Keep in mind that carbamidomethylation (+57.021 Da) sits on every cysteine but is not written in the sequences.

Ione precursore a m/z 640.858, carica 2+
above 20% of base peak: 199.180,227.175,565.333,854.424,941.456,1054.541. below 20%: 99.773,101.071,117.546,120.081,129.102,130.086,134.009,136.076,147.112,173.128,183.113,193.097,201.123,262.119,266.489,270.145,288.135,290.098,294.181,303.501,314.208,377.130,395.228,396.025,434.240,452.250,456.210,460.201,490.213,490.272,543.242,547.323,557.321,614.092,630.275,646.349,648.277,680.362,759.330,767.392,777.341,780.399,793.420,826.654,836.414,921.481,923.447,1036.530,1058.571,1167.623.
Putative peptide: ILISSSDLGTFK - 99%
Monoisotopic mass: 1279.7024 Da
Matched intensity: 92%
Protein match: Dolichyl-diphosphooligosaccharide--protein glycosyltransferase subunit 2 (G4LWX4)
Observed mass: 1279.701 Da
Stretches of unproven order: none
Interpreted peaks:
* 120.08 = F immonium
* 129.10 = y1-H2O
* 130.09 = y1-NH3
* 147.11 = y1
* 173.13 = IS-CO internal
* 183.11 = IS-H2O internal
* 199.18 = a2
* 201.12 = IS internal
* 227.18 = b2
* 290.10 = SSD internal
* 294.18 = y2
* 314.21 = LIS internal
* 377.13 = SSSD internal
* 395.23 = y3
* 434.24 = y4-H2O
* 452.25 = y4
* 547.32 = y5-H2O
* 565.33 = y5
* 680.36 = y6
* 767.39 = y7
* 836.41 = y8-H2O
* 854.42 = y8
* 923.45 = y9-H2O
* 941.46 = y9
* 1036.53 = y10-H2O
* 1054.54 = y10
* 1167.62 = y11

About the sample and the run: The sample was taken from Schistosoma mansoni. Sample details: material: esophageal fragment; time: adult, 45 days after mouse infection. Digestion: trypsin.